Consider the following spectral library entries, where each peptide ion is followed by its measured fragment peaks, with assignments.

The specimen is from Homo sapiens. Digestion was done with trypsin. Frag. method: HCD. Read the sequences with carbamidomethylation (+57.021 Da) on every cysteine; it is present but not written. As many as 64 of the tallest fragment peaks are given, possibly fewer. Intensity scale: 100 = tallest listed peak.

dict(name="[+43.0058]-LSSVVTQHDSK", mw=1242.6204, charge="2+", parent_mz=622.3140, Mz=[129.1017, 130.0857, 136.0750, 147.1121, 157.0964, 159.1119, 173.1274, 183.1119, 187.1069, 201.1223, 216.1341, 217.0808, 226.1174, 233.1304, 234.1437, 242.1485, 244.1279, 252.1332, 253.0917, 256.1276, 270.1435, 274.1379, 295.1385, 313.1489, 331.1594, 349.1689, 369.2126, 380.1421, 407.7029, 412.2164, 430.2270, 457.2395, 466.2354, 468.2202, 482.1969, 486.2281, 491.7479, 500.7537, 535.2629, 544.2700, 581.2648, 596.2758, 597.2610, 600.8115, 613.8066, 614.2874, 636.3061, 697.3207, 715.3320, 735.3745, 767.3629, 796.3895, 814.4002, 854.3943, 866.4142, 901.4625, 913.4686, 967.4770, 983.4799, 1000.5047, 1010.4843, 1029.4735, 1069.5231, 1087.5319], i=[49, 4, 16, 8, 42, 8, 7, 5, 6, 8, 4, 5, 17, 4, 27, 7, 12, 5, 12, 10, 10, 6, 38, 56, 11, 13, 4, 8, 7, 31, 12, 7, 4, 7, 9, 36, 4, 10, 4, 20, 12, 7, 10, 10, 5, 14, 18, 6, 75, 17, 6, 9, 100, 8, 9, 5, 28, 4, 4, 35, 5, 6, 4, 37], assignment=["a1", "y1-17", "", "y1", "b1", "internal SV-28", "internal VT-28", "internal VT-18", "internal SV", "internal VT", "a2", "", "b2-18", "", "y2", "", "b2", "", "internal HD", "internal SSV-18", "", "internal SSV", "", "b3-18", "b3", "y3", "", "", "y7(2+)", "b4-18", "b4", "y8(2+)", "internal VTQH", "y4-18", "internal TQHD", "y4", "y9-18(2+)", "y9(2+)", "y10-18(2+)", "y10(2+)", "", "y5-18", "y5-17", "", "parent-17(2+)", "y5", "", "y6-18", "y6", "", "", "y7-18", "y7", "", "", "", "y8", "", "y9-17", "y9", "b9", "", "y10-18", "y10"])
ID confidence: 99%

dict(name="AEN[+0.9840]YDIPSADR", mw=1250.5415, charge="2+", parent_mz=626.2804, Mz=[102.0553, 110.0715, 120.0813, 129.1022, 130.0862, 136.0757, 137.1164, 147.1130, 155.0815, 157.1337, 173.0921, 175.1190, 185.1276, 201.0869, 201.1234, 212.1494, 217.0816, 227.0672, 229.1182, 233.0920, 245.0770, 251.1023, 252.1796, 279.0967, 290.1464, 291.1344, 316.1151, 319.1287, 327.1745, 361.1834, 362.1346, 380.1460, 390.1277, 394.1242, 408.1406, 448.2155, 451.1822, 479.2174, 485.2349, 505.1552, 507.2104, 523.1677, 527.2581, 528.2423, 545.2678, 547.2656, 568.7471, 576.1949, 594.1990, 658.3519, 679.2925, 707.2827, 773.3780, 936.4430, 1034.4425, 1051.4698, 1162.5024], i=[8, 1, 2, 2, 1, 11, 2, 2, 7, 3, 34, 15, 3, 20, 4, 1, 3, 2, 2, 4, 4, 24, 2, 7, 2, 2, 3, 6, 3, 2, 4, 2, 3, 27, 2, 4, 7, 2, 2, 7, 2, 2, 1, 4, 100, 2, 4, 2, 3, 24, 3, 1, 38, 7, 2, 29, 1], assignment=["imm. E", "", "", "", "", "imm. Y", "", "", "", "", "a2", "y1", "", "b2", "internal DI-28", "", "internal EN[+0.9840]-28", "internal EN[+0.9840]-18", "internal DI", "", "internal EN[+0.9840]", "internal N[+0.9840]Y-28", "", "internal N[+0.9840]Y", "y2", "", "b3", "", "", "y3", "", "", "internal EN[+0.9840]Y-18", "internal N[+0.9840]YD", "internal EN[+0.9840]Y", "y4", "", "", "", "", "internal N[+0.9840]YDI", "internal EN[+0.9840]YD", "y5-18", "y5-17", "y5", "", "", "b5-18", "b5", "y6", "a6", "b6", "y7", "y8", "y9-17", "y9", "y10-18"])
ID confidence: 99%

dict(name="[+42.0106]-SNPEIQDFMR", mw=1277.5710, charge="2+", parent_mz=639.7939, Mz=[110.0723, 112.0326, 112.0400, 112.0471, 116.0716, 120.0815, 129.1033, 136.0760, 158.0932, 167.0819, 169.1341, 175.1196, 181.0613, 184.0721, 185.1657, 195.0763, 197.1287, 199.1084, 199.1813, 201.1236, 212.1039, 213.0882, 225.1234, 226.0830, 227.0679, 227.1033, 227.1755, 229.1189, 244.0941, 264.0981, 289.1343, 294.1816, 296.1247, 306.1091, 306.1613, 307.0927, 312.1913, 313.1512, 323.1352, 324.1208, 340.1873, 341.1470, 350.1724, 353.1825, 435.1548, 436.2052, 453.1644, 453.2292, 462.2710, 470.1894, 509.2467, 518.2521, 551.2346, 568.2570, 583.2791, 678.3010, 679.2944, 696.3152, 790.3546, 809.4002, 920.4338, 937.4173, 938.4416, 1035.5022], i=[2, 3, 41, 2, 2, 11, 7, 9, 5, 3, 3, 36, 5, 10, 4, 9, 5, 51, 8, 10, 7, 3, 2, 23, 3, 100, 2, 5, 8, 2, 5, 5, 2, 4, 11, 16, 2, 5, 2, 7, 13, 13, 2, 2, 11, 2, 16, 58, 2, 6, 5, 7, 2, 38, 5, 8, 16, 62, 5, 91, 18, 2, 23, 17], assignment=["", "", "", "", "", "imm. F", "", "", "y1-17", "", "", "y1", "", "", "", "", "", "internal PE-28", "", "", "internal NP", "", "", "b2-18", "b2-17", "internal PE", "", "", "b2", "", "y2-17", "", "", "", "y2", "", "", "a3", "b3-18", "b3-17", "internal PEI", "b3", "", "", "", "y3-17", "b4-17", "y3", "", "b4", "y8-18(2+)", "y8(2+)", "y4-17", "y4", "b5", "y5-18", "y5-17", "y5", "", "y6", "y7-18", "", "y7", "y8"])
ID confidence: 99%